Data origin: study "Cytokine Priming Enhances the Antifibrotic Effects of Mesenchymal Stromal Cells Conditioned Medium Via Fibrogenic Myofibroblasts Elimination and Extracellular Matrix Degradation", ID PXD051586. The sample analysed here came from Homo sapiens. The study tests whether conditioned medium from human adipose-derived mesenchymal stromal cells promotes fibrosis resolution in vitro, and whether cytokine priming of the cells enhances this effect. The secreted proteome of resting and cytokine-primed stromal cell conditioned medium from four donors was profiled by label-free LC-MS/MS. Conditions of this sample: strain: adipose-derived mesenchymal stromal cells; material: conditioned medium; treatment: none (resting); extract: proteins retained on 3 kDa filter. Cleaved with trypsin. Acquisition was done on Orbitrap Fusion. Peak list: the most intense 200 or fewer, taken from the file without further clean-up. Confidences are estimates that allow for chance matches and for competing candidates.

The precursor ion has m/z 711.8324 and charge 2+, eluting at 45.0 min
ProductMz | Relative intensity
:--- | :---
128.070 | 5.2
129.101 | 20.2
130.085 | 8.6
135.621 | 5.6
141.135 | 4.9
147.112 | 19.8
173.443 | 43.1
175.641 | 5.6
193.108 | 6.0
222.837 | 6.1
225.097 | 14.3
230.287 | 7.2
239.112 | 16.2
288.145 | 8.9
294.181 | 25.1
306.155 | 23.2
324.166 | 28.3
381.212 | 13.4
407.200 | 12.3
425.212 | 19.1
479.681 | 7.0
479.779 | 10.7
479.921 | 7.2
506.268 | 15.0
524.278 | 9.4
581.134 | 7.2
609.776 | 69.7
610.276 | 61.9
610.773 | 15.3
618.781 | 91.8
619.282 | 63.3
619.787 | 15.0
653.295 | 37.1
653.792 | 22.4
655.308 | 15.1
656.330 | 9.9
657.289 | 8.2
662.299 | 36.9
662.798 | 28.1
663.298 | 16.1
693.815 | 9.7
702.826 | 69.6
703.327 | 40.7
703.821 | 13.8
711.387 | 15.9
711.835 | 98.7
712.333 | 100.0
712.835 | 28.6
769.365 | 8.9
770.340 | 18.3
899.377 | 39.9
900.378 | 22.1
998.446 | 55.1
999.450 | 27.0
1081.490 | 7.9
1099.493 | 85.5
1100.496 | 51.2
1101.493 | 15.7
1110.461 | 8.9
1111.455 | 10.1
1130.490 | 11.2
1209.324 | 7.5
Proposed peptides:
  VSHTVEDC(cm)LSFK	confident, 99%
Modifications: carboxymethylation on C8 | Calculated monoisotopic mass: 1421.6497 Da | Mass error: +0.4 ppm | Bond coverage: 10 of 11 | Protein: Complement C3 (C3, Q2UVX4) | Species: Bos taurus | Observed mass: 1421.650 Da | Order not shown by the fragments: C8-L9
Explained peaks: {"618.78": "y10(2+)", "1099.49": "y9", "609.78": "y10-H2O(2+)", "702.83": "prec-H2O(2+)", "619.28": "y10(2+) iso1", "610.28": "y10-H2O(2+) iso1", "998.45": "y8", "1100.50": "y9 iso1", "703.33": "prec-H2O(2+) iso1", "899.38": "y7", "653.30": "y11-H2O(2+)", "662.30": "y11(2+)", "324.17": "b3", "662.80": "y11(2+) iso1", "999.45": "y8 iso1", "294.18": "y2", "306.16": "b3-H2O", "653.79": "y11-H2O(2+) iso1", "900.38": "y7 iso1", "129.10": "y1-H2O", "147.11": "y1", "425.21": "b4", "770.34": "y6", "239.11": "internal HT", "663.30": "y11(2+) iso2", "1101.49": "y9 iso2", "610.77": "y10-H2O(2+) iso2", "655.31": "y5", "506.27": "b5-H2O", "619.79": "y10(2+) iso2", "225.10": "internal SH", "381.21": "y3", "407.20": "b4-H2O", "524.28": "b5", "130.09": "y1-NH3", "1081.49": "y9-H2O"}